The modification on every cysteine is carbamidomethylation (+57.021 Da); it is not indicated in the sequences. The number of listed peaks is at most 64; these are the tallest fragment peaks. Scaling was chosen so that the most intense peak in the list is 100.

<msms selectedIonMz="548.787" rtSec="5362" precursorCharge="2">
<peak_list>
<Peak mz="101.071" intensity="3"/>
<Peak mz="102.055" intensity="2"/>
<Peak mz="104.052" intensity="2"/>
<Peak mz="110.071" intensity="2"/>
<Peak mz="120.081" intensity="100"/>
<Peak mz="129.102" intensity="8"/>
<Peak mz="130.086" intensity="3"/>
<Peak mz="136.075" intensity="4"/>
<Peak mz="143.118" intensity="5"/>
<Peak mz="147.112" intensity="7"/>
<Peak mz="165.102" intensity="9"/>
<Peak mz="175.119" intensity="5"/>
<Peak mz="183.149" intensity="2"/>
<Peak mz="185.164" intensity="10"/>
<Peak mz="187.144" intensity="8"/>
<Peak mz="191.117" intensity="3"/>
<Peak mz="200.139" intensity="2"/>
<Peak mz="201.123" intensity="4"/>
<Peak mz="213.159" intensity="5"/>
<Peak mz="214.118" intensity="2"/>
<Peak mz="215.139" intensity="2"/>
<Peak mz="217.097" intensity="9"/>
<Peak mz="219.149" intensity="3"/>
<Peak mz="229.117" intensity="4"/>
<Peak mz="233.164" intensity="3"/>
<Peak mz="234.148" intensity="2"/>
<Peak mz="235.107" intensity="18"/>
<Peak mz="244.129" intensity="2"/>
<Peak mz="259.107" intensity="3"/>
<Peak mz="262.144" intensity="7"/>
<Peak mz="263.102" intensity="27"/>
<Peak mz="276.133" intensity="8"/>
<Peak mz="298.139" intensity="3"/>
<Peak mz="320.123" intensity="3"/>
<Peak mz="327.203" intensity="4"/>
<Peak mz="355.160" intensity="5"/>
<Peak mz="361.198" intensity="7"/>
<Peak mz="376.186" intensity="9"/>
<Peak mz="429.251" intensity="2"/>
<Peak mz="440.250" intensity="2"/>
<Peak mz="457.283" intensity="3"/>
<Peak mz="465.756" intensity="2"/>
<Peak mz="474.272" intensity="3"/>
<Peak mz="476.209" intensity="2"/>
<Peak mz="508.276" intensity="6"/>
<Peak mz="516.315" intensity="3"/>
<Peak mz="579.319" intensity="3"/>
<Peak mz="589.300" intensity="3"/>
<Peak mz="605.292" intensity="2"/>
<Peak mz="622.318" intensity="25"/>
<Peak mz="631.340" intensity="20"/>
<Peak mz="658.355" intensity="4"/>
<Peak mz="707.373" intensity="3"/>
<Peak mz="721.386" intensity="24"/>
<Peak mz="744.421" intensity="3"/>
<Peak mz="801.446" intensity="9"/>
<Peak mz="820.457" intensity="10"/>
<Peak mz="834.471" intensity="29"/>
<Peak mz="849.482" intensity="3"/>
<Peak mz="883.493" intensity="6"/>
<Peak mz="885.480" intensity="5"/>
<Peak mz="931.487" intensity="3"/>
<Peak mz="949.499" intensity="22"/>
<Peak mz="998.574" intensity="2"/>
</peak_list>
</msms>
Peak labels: 147.11 y1, 508.28 y4, 622.32 y5, 721.39 y6, 361.20 y6++, 834.47 y7, 949.50 y8, 263.10 b2, 376.19 b3, 589.30 b5, 129.10 y1-H2O, 130.09 y1-NH3, 244.13 y2-H2O, 605.29 y5-NH3, 931.49 y8-H2O, 235.11 a2, 185.16 internal LV-CO, 201.12 internal DL-CO, 213.16 internal LV, 214.12 internal VN, 229.12 internal DL, 327.20 internal LVN, 474.27 internal LVNF, 120.08 imm. F
Rank 1: FDLVNFVDK
Estimated confidence: high
Competing matches: none found
Molecular formula: C52H77N11O15
Monoisotopic mass: 1095.5601 Da
Bonds covered: 6 of 8

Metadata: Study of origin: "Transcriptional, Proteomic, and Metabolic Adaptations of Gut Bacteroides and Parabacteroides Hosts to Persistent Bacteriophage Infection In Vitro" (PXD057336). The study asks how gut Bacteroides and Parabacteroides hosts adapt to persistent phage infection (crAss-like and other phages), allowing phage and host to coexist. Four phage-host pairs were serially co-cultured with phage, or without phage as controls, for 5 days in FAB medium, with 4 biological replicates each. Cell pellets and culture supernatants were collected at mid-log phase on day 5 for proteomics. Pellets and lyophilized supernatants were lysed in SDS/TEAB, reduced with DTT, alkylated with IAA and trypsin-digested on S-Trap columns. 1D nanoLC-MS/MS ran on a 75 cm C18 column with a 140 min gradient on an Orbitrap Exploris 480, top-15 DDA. Protease: trypsin. Fragment spectra were generated by HCD and measured on Orbitrap Exploris 480.